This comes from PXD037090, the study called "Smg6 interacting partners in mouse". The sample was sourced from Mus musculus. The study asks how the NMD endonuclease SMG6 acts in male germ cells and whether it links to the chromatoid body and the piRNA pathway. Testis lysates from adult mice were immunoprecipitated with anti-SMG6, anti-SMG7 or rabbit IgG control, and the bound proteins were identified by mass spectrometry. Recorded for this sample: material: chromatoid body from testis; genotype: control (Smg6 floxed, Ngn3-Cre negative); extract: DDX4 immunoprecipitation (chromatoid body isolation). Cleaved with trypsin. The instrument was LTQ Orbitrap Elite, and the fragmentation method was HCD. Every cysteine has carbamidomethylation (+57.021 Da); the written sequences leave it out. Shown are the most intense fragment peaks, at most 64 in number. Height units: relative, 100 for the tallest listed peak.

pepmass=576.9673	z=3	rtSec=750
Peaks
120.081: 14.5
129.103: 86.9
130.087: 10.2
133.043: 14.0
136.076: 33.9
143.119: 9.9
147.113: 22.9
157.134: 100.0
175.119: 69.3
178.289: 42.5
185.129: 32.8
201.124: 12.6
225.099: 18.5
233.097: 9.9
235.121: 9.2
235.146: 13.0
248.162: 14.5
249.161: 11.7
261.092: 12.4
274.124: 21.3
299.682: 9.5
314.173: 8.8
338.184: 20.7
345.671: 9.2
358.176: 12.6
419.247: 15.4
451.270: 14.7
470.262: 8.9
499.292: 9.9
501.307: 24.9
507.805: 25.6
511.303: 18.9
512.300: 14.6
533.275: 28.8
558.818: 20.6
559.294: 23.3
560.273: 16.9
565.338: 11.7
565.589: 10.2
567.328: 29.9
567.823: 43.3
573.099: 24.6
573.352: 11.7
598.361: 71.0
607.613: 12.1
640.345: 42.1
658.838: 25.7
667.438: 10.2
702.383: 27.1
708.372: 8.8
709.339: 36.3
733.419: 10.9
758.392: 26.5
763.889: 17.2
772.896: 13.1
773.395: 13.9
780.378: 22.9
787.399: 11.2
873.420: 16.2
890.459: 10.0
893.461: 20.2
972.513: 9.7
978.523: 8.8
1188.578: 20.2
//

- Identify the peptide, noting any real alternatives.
  AIEVKSEVDCPPGVTK
Est. probability: 0.99

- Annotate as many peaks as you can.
  y1-H2O+	129.103
y1-NH3+	130.087
imm C(cam)	133.043
y1+	147.113
a2+	157.134
b2+	185.129
y2+	248.162
y6++	299.682
b3+	314.173
y5+	501.307
y6+	598.361
y12++	658.838
y13++	708.372
y7+	758.392
y14-H2O++	763.889
y14++	772.896
y14++ isotope	773.395
y8+	873.420
y11+	1188.578

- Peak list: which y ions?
  y1, y2, y5, y6, y7, y8, y11, y12, y13 and y14.

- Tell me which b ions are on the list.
  b2 and b3.

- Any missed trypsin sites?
  1, located after K5.